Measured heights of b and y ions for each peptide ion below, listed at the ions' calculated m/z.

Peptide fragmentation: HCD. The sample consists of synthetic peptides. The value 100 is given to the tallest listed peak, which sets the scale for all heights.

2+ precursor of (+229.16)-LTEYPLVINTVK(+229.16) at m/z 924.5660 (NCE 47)
343.2543 : 81.0% = b1+
376.2757 : 54.0% = y1+
444.3019 : 59.0% = b2+
475.3441 : 16.0% = y2+
573.3445 : 100.0% = b3+
576.3918 : 12.0% = y3+
690.4348 : 10.0% = y4+
736.4079 : 40.0% = b4+
803.5188 : 5.0% = y5+
833.4606 : 10.0% = b5+
902.5872 : 2.0% = y6+
946.5447 : 12.0% = b6+
1045.6132 : 3.0% = b7+
1112.7241 : 2.0% = y8+

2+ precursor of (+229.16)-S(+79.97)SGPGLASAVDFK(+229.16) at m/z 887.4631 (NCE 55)
397.1686 : 52.0% = b1+
523.3442 : 100.0% = y2+
541.2220 : 14.0% = b3+
638.3711 : 13.0% = y3+
695.2963 : 12.0% = b5+

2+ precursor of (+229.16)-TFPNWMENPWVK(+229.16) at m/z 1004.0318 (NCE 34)
331.2179 : 63.0% = b1+
376.2757 : 90.0% = y1+
475.3441 : 39.0% = y2+
478.2863 : 93.0% = b2+
575.3391 : 2.0% = b3+
661.4235 : 11.0% = y3+
689.3820 : 22.0% = b4+
758.4763 : 100.0% = y4+
765.3923 : 4.0% = y10++
838.9265 : 6.0% = y11++
872.5192 : 29.0% = y5+
875.4613 : 23.0% = b5+
1001.5618 : 18.0% = y6+
1006.5018 : 15.0% = b6+
1132.6022 : 18.0% = y7+
1135.5444 : 24.0% = b7+
1249.5873 : 39.0% = b8+
1318.6815 : 8.0% = y8+
1346.6400 : 2.0% = b9+
1432.7245 : 3.0% = y9+
1529.7772 : 20.0% = y10+
1532.7194 : 5.0% = b10+
1631.7878 : 5.0% = b11+
1676.8457 : 4.0% = y11+

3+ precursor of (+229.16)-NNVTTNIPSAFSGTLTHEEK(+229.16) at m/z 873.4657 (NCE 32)
344.2131 : 0.7% = b1+
376.2757 : 4.0% = y1+
386.2136 : 4.1% = y4++
436.7374 : 2.8% = y5++
458.2561 : 1.1% = b2+
493.2794 : 1.4% = y6++
505.3183 : 4.0% = y2+
543.8033 : 0.5% = y7++
557.3245 : 2.9% = b3+
572.3140 : 1.7% = y8++
615.8300 : 1.8% = y9++
634.3609 : 5.8% = y3+
658.3721 : 2.7% = b4+
689.3642 : 1.2% = y10++
724.8828 : 1.3% = y11++
759.4199 : 1.9% = b5+
768.3988 : 0.5% = y12++
771.4199 : 6.4% = y4+
816.9252 : 6.9% = y13++
872.4675 : 6.6% = y5+
873.4628 : 100.0% = b6+
985.5516 : 2.2% = y6+
986.5468 : 12.0% = b7+
1057.5394 : 0.8% = b18++
1086.5992 : 0.5% = y7+
1143.6207 : 1.6% = y8+
1230.6527 : 2.5% = y9+
1241.6687 : 1.1% = b10+
1377.7212 : 1.0% = y10+
1632.8430 : 0.8% = y13+
1633.8383 : 0.7% = b14+

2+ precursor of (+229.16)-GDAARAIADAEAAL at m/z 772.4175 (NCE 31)
203.1390 : 12.0% = y2+
274.1761 : 1.0% = y3+
287.1917 : 2.0% = b1+
402.2186 : 17.0% = b2+
403.2187 : 3.0% = y4+
442.7612 : 4.0% = b7++
473.2557 : 1.0% = b3+
478.2798 : 4.0% = b8++
535.7932 : 68.0% = b9++
536.2933 : 48.0% = y11++
544.2928 : 2.0% = b4+
571.3118 : 1.0% = b10++
635.8331 : 43.0% = b11++
671.3516 : 100.0% = b12++
700.3940 : 2.0% = b5+
1070.5792 : 4.0% = b9+
1071.5793 : 3.0% = y11+
1142.6165 : 7.0% = y12+
1270.6589 : 3.0% = b11+
1341.6960 : 6.0% = b12+

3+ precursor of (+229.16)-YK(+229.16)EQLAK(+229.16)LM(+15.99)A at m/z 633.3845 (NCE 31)
237.0903 : 10.0% = y2+
350.1744 : 7.1% = y3+
375.7494 : 27.1% = b2++
393.2336 : 17.1% = b1+
440.2707 : 90.0% = b3++
504.2999 : 100.0% = b4++
510.3097 : 1.4% = y7++
560.8420 : 81.4% = b5++
596.3605 : 50.0% = b6++
707.4323 : 8.6% = y4+
753.4599 : 24.3% = y9++
774.9895 : 11.4% = b7++
778.4694 : 14.3% = y5+
831.5315 : 10.0% = b8++
879.5340 : 1.4% = b3+
891.5535 : 5.7% = y6+
1007.5926 : 2.9% = b4+
1019.6121 : 5.7% = y7+
1120.6766 : 2.9% = b5+
1148.6547 : 2.9% = y8+
1191.7137 : 2.9% = b6+

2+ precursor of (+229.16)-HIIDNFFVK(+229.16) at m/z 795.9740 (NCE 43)
367.2291 : 100.0% = b1+
376.2757 : 58.0% = y1+
475.3441 : 21.0% = y2+
480.3132 : 44.0% = b2+
593.3973 : 10.0% = b3+
622.4125 : 15.0% = y3+
708.4242 : 28.0% = b4+
822.4671 : 12.0% = b5+
883.5239 : 12.0% = y5+
998.5508 : 8.0% = y6+
1111.6349 : 9.0% = y7+

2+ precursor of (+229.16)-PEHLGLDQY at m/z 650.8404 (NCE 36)
182.0812 : 9.0% = y1+
310.1397 : 4.0% = y2+
353.7079 : 25.0% = b4++
382.2186 : 100.0% = b5++
438.7607 : 10.0% = b6++
456.2656 : 62.0% = b2+
496.2741 : 67.0% = b7++
560.3034 : 6.0% = b8++
593.3245 : 89.0% = b3+
706.4086 : 15.0% = b4+
763.4300 : 19.0% = b5+
876.5141 : 4.0% = b6+
991.5410 : 10.0% = b7+

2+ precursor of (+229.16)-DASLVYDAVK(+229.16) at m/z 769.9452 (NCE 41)
345.1971 : 71.0% = b1+
376.2757 : 61.0% = y1+
416.2343 : 37.0% = b2+
475.3441 : 15.0% = y2+
503.2663 : 100.0% = b3+
546.3813 : 39.0% = y3+
616.3503 : 70.0% = b4+
661.4082 : 11.0% = y4+
715.4188 : 36.0% = b5+
824.4716 : 13.0% = y5+
878.4821 : 5.0% = b6+
923.5400 : 5.0% = y6+
993.5090 : 32.0% = b7+
1064.5461 : 7.0% = b8+
1123.6560 : 1.0% = y8+
1163.6146 : 2.0% = b9+
1194.6931 : 1.0% = y9+

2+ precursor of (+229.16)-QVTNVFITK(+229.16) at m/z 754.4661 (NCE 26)
358.2288 : 97.0% = b1+
376.2757 : 75.8% = y1+
457.2972 : 100.0% = b2+
477.3234 : 72.7% = y2+
558.3448 : 24.2% = b3+
590.4075 : 30.3% = y3+
672.3878 : 42.4% = b4+
737.4759 : 72.7% = y4+
771.4562 : 69.7% = b5+
836.5443 : 18.2% = y5+
918.5247 : 45.5% = b6+
950.5872 : 21.2% = y6+
1031.6086 : 45.5% = b7+
1051.6349 : 81.8% = y7+
1132.6564 : 27.3% = b8+
1150.7034 : 63.6% = y8+

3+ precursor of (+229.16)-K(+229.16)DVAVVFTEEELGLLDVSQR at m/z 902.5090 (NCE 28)
175.1190 : 6.0% = y1+
294.2177 : 1.0% = b1++
303.1775 : 4.0% = y2+
351.7312 : 15.0% = b2++
390.2096 : 22.0% = y3+
401.2654 : 3.0% = b3++
436.7839 : 11.0% = b4++
486.3181 : 32.0% = b5++
489.2780 : 20.0% = y4+
535.8524 : 61.0% = b6++
604.3049 : 30.0% = y5+
609.3865 : 42.0% = b7++
659.9104 : 26.0% = b8++
702.4550 : 3.0% = b2+
717.3890 : 32.0% = y6+
724.4317 : 35.0% = b9++
788.9530 : 44.0% = b10++
801.5234 : 1.0% = b3+
830.4730 : 20.0% = y7+
853.4743 : 100.0% = b11++
872.5605 : 4.0% = b4+
887.4945 : 86.0% = y8+
910.0163 : 67.0% = b12++
938.5270 : 47.0% = b13++
971.6290 : 7.0% = b5+
995.0691 : 25.0% = b14++
1000.5786 : 25.0% = y9+
1051.6111 : 11.0% = b15++
1070.6974 : 8.0% = b6+
1109.1246 : 12.0% = b16++
1129.6212 : 16.0% = y10+
1158.6588 : 11.0% = b17++
1202.1748 : 2.0% = b18++
1217.7659 : 5.0% = b7+
1258.6637 : 13.0% = y11+
1266.2041 : 2.0% = b19++
1387.7063 : 7.0% = y12+
1488.7540 : 8.0% = y13+
1635.8224 : 4.0% = y14+

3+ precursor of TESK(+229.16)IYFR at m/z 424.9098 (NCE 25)
175.1190 : 13.0% = y1+
231.0975 : 15.0% = b2+
322.1874 : 6.0% = y2+
338.1974 : 4.0% = b4++
478.3000 : 10.0% = y5++
485.2507 : 19.0% = y3+
521.8160 : 100.0% = y6++
586.3373 : 16.0% = y7++
598.3348 : 12.0% = y4+
675.3875 : 2.0% = b4+

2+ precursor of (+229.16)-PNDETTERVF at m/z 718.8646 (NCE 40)
166.0863 : 15.0% = y1+
265.1547 : 9.0% = y2+
327.2230 : 3.0% = b1+
421.2558 : 45.0% = y3+
441.2659 : 17.0% = b2+
550.2984 : 10.0% = y4+
556.2928 : 100.0% = b3+
586.7909 : 40.0% = b8++
636.3251 : 4.0% = b9++
651.3461 : 7.0% = y5+
685.3354 : 42.0% = b4+
752.3937 : 26.0% = y6+
786.3831 : 31.0% = b5+
881.4363 : 54.0% = y7+
887.4308 : 19.0% = b6+
996.4633 : 7.0% = y8+
1016.4734 : 21.0% = b7+
1110.5062 : 7.0% = y9+

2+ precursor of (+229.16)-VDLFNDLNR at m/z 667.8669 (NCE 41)
175.1190 : 68.0% = y1+
289.1619 : 11.0% = y2+
329.2386 : 25.0% = b1+
402.2459 : 91.0% = y3+
444.2656 : 100.0% = b2+
517.2729 : 8.0% = y4+
557.3496 : 59.0% = b3+
631.3158 : 7.0% = y5+
704.4180 : 31.0% = b4+
778.3842 : 10.0% = y6+
818.4610 : 13.0% = b5+
891.4683 : 48.0% = y7+
933.4879 : 59.0% = b6+
1006.4952 : 16.0% = y8+
1046.5720 : 3.0% = b7+